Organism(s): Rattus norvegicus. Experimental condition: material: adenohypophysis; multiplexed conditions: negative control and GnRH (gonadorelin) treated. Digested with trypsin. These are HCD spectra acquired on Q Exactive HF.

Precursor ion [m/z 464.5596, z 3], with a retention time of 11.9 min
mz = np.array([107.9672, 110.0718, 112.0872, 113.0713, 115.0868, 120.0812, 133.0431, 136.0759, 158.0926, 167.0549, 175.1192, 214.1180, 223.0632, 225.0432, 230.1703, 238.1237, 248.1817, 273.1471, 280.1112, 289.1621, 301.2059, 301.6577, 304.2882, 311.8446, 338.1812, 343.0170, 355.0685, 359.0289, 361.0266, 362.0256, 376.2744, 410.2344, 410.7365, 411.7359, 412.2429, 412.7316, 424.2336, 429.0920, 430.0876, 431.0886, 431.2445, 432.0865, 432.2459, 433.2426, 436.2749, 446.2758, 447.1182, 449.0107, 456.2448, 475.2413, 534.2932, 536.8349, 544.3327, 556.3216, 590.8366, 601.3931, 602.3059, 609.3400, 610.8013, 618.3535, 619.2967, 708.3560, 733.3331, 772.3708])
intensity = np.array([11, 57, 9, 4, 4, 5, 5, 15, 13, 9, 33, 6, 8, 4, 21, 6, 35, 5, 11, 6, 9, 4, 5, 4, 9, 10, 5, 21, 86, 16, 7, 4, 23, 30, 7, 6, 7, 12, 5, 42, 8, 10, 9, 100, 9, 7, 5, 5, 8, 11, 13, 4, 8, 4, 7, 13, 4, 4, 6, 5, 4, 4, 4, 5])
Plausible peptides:
1. (+229.16)-SGGGGGGGGGSWGGR	90%
Modified residues: a TMT 6/10/11-plex tag on the N-terminus
Calculated monoisotopic mass: 1390.6541 Da
Intensity explained: 14%
Bonds covered: 7 of 14
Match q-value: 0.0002
Protein: Heterogeneous nuclear ribonucleoprotein A0 (Hnrnpa0, A0ABK0LU98)
Protein positions: 270-284
Protein's organism: Rattus norvegicus
Residues whose order the peaks leave open: S1-G3, G10-S11
Peak labels:
175.12	y1
230.17	intact tag
158.09	y1-NH3
475.24	y4
112.09	imm. R-NH3
431.24	b3
289.16	y3
238.12	y4++
602.31	b6
619.30	y6
733.33	y8